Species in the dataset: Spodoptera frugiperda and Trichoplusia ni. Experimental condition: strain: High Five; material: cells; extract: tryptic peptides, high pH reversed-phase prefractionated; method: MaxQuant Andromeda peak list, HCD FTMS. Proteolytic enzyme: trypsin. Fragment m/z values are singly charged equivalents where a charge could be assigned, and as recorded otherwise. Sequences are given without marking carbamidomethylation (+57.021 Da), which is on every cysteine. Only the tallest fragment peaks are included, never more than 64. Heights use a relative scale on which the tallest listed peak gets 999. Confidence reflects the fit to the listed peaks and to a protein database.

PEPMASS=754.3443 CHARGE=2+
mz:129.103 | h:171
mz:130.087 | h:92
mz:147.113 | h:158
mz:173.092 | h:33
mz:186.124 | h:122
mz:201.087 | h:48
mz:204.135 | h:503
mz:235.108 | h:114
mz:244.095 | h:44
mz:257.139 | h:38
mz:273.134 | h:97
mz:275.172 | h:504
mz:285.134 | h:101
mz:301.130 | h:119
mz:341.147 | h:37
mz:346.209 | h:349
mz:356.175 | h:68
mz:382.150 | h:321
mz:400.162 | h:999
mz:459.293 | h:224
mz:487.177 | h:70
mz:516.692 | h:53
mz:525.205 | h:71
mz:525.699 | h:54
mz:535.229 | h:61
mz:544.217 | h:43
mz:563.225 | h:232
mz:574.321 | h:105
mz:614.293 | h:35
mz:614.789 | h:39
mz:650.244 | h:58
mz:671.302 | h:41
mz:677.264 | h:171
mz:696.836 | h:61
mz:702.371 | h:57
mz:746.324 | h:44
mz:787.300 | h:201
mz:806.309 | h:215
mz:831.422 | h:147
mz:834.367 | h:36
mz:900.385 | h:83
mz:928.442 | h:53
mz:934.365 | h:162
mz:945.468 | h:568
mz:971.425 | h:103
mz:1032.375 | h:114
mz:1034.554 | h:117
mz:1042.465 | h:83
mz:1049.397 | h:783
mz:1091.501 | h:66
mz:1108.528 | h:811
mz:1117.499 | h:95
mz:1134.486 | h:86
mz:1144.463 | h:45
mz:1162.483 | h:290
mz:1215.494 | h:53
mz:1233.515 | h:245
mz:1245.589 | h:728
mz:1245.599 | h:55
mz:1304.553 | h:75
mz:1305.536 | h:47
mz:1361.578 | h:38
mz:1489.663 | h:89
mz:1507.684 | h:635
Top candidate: DFHYNEQDLAAGK (confidence 0.99)
Modifications: none | Molecular formula: C66H94N18O23 | Calculated monoisotopic mass: 1506.6739 Da | Precursor mass error: +0.1 ppm | Bonds covered: 12 of 12 | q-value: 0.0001 | Source protein: V-type proton ATPase subunit C (LOC113503154, A0A7E5WKY2) | Protein positions: 249-261 | Observed mass: 1506.674 Da | Stretches of unproven order: none
Labelled peaks: 129.10 is y(1)-H2O, 130.09 is y(1)-NH3, 147.11 is y(1), 186.12 is y(2)-H2O, 204.14 is y(2), 235.11 is a(2), 244.10 is internal NE, 257.14 is internal FH-CO, 273.13 is internal HY-CO, 275.17 is y(3), 285.13 is internal FH, 301.13 is internal HY, 346.21 is y(4), 382.15 is b(3)-H2O, 400.16 is b(3), 459.29 is y(5), 487.18 is internal NEQD, 516.69 is b(8)-NH3^2, 525.21 is b(8)^2, 535.23 is a(4), 544.22 is internal HYNE, 563.23 is b(4), 574.32 is y(6), 614.29 is y(11)-H2O^2, 614.79 is y(11)-NH3^2, 677.26 is b(5), 696.84 is y(12)^2, 702.37 is y(7), 806.31 is b(6), 831.42 is y(8), 928.44 is y(9)-NH3, 934.37 is b(7), 945.47 is y(9), 1032.38 is b(8)-NH3, 1049.40 is b(8), 1091.50 is y(10)-NH3, 1108.53 is y(10), 1134.49 is a(9), 1144.46 is b(9)-H2O, 1162.48 is b(9), 1215.49 is b(10)-H2O, 1233.52 is b(10), 1245.59 is y(11), 1304.55 is b(11), 1361.58 is b(12), 1507.68 is precursor